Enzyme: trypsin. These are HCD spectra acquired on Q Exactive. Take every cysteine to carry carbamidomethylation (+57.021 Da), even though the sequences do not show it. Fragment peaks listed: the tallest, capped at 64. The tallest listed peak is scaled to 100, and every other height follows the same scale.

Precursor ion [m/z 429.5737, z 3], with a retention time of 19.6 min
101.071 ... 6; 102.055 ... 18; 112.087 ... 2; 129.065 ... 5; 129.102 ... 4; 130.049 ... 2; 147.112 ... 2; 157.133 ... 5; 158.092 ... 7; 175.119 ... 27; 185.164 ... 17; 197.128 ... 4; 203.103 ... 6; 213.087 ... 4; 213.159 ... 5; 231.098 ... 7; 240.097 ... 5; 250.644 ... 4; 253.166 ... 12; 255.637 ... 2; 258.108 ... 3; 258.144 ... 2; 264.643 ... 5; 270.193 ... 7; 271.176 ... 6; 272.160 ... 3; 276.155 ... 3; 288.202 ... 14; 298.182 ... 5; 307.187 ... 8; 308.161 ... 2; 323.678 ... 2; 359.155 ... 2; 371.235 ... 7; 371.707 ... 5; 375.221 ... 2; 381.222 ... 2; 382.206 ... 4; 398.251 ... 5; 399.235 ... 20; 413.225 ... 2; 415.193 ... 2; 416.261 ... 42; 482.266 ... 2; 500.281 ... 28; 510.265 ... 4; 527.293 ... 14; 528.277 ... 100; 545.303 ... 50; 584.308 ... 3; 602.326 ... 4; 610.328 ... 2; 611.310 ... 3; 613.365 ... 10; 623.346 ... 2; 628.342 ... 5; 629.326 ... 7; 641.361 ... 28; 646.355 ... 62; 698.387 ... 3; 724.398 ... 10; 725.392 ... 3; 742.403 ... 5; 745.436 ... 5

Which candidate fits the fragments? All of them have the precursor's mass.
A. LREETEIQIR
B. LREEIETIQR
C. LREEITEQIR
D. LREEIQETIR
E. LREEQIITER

Choice C, LREEITEQIR. How many b and y ions match? 8 for A, 9 for B, 13 for C, 9 for D and 5 for E.

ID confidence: confident, 99%
Fragment matches:
175.119 → y(1)+ +R
288.202 → y(2)+ +I
416.261 → y(3)+ +Q
545.303 → y(4)+ +E
646.355 → y(5)+ +T
323.678 → y(5)++
270.193 → b(2)+ +LR
399.235 → b(3)+ +E
528.277 → b(4)+ +E
264.643 → b(4)++
641.361 → b(5)+ +I
742.403 → b(6)+ +T
371.707 → b(6)++
158.092 → y(1)-NH3+
271.176 → y(2)-NH3+
398.251 → y(3)-H2O+
527.293 → y(4)-H2O+
628.342 → y(5)-H2O+
629.326 → y(5)-NH3+
253.166 → b(2)-NH3+
381.222 → b(3)-H2O+
382.206 → b(3)-NH3+
510.265 → b(4)-H2O+
255.637 → b(4)-H2O++
623.346 → b(5)-H2O+
724.398 → b(6)-H2O+
500.281 → a(4)+
613.365 → a(5)+
203.103 → int(TE-CO)
213.087 → int(TE-H2O)
231.098 → int(TE)
240.097 → int(EQ-H2O)
258.108 → int(EQ)
359.155 → int(TEQ)
415.193 → int(REE)
101.071 → immonium Q
102.055 → immonium E
112.087 → immonium R-NH3